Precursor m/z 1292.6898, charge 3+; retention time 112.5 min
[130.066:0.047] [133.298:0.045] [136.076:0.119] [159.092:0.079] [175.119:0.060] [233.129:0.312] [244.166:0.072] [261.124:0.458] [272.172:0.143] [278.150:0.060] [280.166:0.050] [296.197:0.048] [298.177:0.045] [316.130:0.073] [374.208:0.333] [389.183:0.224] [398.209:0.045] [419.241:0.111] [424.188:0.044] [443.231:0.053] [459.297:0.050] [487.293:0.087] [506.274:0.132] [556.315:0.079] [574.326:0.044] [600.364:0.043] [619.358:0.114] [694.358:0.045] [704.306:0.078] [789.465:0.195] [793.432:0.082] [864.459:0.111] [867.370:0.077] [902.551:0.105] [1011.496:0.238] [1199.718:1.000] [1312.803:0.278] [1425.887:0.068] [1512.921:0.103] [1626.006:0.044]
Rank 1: LLSHDQVAM(+15.99)PYQWEYPYLLSILPSLLGLLSFPR - very strong, 99%
Mods: oxidation on M9
Formula: C185H279N41O48S
Mass error: +2.7 ppm
Bonds covered: 15 of 32
Protein's organism: Homo sapiens
Assigned peaks: 175.119 = y1+; 272.172 = y2+; 419.241 = y3+; 506.274 = y4+; 619.358 = y5+; 789.465 = y7+; 902.551 = y8+; 1199.718 = y11+; 600.364 = y11++; 1312.803 = y12+; 1425.887 = y13+; 1512.921 = y14+; 1626.006 = y15+; 694.358 = b6+; 864.459 = b8+; 1011.496 = b9+; 296.197 = b3-H2O+; 233.129 = int(PY-CO); 261.124 = int(PY); 280.166 = int(LPS-H2O); 298.177 = int(LPS); 316.130 = int(WE); 374.208 = int(PYL); 389.183 = int(PYQ); 424.188 = int(YPY); 487.293 = int(PYLL); 574.326 = int(PYLLS); 704.306 = int(PYQWE); 867.370 = int(PYQWEY); 136.076 = imm(Y); 159.092 = imm(W)

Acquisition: Biological source: Homo sapiens. Experimental condition: strain: U2OS; material: cells; treatment: MG132 (proteasome inhibitor); dose: 10 µM; time: 4 h; medium: DMEM with 10% fetal bovine serum; extract: diGly (K-ε-GG) antibody enrichment; fraction: pool P1. Digested with trypsin. The fragmentation method was HCD, and the measurements were made on Q Exactive.